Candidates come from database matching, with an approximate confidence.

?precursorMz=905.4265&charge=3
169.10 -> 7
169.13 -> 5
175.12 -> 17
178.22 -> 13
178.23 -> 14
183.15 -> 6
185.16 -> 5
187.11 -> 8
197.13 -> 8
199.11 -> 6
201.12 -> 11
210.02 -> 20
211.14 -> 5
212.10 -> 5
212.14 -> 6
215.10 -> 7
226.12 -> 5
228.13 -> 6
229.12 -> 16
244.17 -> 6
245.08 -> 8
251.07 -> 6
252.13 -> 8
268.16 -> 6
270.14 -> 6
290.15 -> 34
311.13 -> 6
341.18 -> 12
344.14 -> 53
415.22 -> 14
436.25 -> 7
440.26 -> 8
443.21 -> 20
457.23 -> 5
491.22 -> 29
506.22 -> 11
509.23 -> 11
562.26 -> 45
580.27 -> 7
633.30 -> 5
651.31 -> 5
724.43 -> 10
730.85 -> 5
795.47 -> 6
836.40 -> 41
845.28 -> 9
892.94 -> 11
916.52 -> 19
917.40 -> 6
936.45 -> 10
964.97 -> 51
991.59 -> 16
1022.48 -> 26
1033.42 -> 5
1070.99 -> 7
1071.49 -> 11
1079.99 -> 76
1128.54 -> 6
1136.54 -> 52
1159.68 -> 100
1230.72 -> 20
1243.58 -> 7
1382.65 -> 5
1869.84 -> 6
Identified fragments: 175.12 = y1; 183.15 = internal LP-CO; 187.11 = internal DV-CO; 201.12 = a2; 211.14 = internal LP; 212.10 = internal PN; 215.10 = internal DV; 229.12 = b2; 245.08 = internal ED; 290.15 = y2; 344.14 = b3; 415.22 = a4; 443.21 = b4; 457.23 = internal EDVI; 506.22 = y4; 730.85 = y13^2; 836.40 = y15^2; 892.94 = y16^2; 936.45 = y17^2; 964.97 = y18^2; 1022.48 = y19^2; 1033.42 = y9-NH3; 1070.99 = y20-H2O^2; 1071.49 = y20-NH3^2; 1079.99 = y20^2; 1136.54 = y21^2; 1243.58 = y23^2
First choice: VEDVIDDGSLPNPLLSTDRGDTDDR, 99%
Modified residues: none
Theoretical neutral mass: 2713.2679 Da
Mass error: -3.8 ppm
Share of listed intensity explained: 53%
Bonds covered: 13 of 24
Order not fixed by the main ion series: V1-E2, P11-N12, P13-D21, T22-D23

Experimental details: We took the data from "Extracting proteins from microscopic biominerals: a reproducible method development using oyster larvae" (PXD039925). The sample comes from Magallana hongkongensis. Method development for extracting proteins from microscopic biominerals, using the larval shells of the Hong Kong oyster. Shell proteins were extracted and analysed by bottom-up proteomics to establish a reproducible workflow. Sample conditions: material: larval shell; time: larva. The protease here was trypsin. Peptides were fragmented with HCD and the spectra were recorded on Orbitrap Fusion Lumos.